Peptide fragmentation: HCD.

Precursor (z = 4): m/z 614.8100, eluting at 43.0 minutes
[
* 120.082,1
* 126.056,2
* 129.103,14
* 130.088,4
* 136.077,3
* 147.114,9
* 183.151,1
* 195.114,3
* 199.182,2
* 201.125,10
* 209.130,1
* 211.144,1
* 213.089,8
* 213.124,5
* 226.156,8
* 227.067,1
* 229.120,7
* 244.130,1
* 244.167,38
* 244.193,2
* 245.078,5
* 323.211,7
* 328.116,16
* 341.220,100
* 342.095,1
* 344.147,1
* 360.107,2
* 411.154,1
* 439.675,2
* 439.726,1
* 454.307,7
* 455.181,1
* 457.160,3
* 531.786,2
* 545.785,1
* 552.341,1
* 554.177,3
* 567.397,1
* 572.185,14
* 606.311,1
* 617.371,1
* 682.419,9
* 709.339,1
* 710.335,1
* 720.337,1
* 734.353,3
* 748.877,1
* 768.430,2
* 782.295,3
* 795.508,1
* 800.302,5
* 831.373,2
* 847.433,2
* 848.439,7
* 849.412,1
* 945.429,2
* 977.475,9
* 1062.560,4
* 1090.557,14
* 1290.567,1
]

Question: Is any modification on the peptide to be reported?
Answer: No, none.

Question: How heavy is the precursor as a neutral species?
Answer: 2455.211 Da [(m/z − 1.00728) × 4].

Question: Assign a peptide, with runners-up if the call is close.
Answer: KDGYRLDEIPDDEDLDLIPPK
Confidence in the match: 90%
Next best: -

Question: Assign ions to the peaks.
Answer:
  147.114 y1
  244.167 y2
  341.220 y3
  454.307 y4
  682.419 y6
  795.508 y7
  244.130 b2
  848.439 b7
  977.475 b8
  1090.557 b9
  545.785 b9++
  709.339 b12++
  831.373 b14++
  945.429 b16++
  129.103 y1-H2O
  130.088 y1-NH3
  226.156 y2-H2O
  323.211 y3-H2O
  1062.560 a9
  183.151 int IP-CO
  195.114 int PP
  201.125 int LD-CO
  211.144 int IP
  213.089 int PD
  227.067 int DE-H2O
  229.120 int LD
  245.078 int DE
  328.116 int PDD
  342.095 int DDE-H2O
  344.147 int DLD
  360.107 int DDE
  457.160 int PDDE
  572.185 int PDDED
  136.077 imm. Y

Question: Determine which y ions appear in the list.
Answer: y1, y2, y3, y4, y6 and y7.

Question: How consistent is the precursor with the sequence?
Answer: The error is -0.4 ppm relative to the theoretical m/z of 614.8102.

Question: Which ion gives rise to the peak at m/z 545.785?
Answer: m/z 545.785 is labelled b9++, which refers to the first 9 residues (KDGYRLDEI), charge 2+.

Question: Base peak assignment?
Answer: Peak at m/z 341.220, assigned y3: the last 3 residues (PPK), charge 1+.